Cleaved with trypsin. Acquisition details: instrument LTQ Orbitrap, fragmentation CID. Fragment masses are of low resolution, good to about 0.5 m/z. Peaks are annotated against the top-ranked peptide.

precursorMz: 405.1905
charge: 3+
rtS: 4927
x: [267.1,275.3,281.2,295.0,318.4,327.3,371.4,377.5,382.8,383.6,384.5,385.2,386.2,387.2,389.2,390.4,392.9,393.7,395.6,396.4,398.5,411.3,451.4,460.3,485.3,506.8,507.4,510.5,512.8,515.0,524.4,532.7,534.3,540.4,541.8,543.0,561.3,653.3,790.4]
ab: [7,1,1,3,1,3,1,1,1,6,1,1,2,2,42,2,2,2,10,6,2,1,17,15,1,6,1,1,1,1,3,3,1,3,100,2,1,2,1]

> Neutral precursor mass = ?
Subtract 1.00728 from the m/z and multiply the result by 3: 1212.550 Da.

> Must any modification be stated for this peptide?
No, there is none to report.

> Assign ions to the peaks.
540.4 [y4], 327.3 [y5^2+], 395.6 [y6^2+], 460.3 [y7^2+], 541.8 [y8^2+], 295.0 [b2], 451.4 [y7-H2O^2+], 267.1 [a2]

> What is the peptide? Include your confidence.
MYEHIETYK
Reliability: secure

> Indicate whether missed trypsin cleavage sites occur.
No missed sites.

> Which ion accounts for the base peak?
Ion: y8^2+. m/z: 541.8. Corresponds to the last 8 residues (YEHIETYK), charge 2+.

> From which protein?
Sucrose synthase (Sus1, Q9T0M9, Pisum sativum), residues 627 to 635 (other genes whose proteins hold it: 1).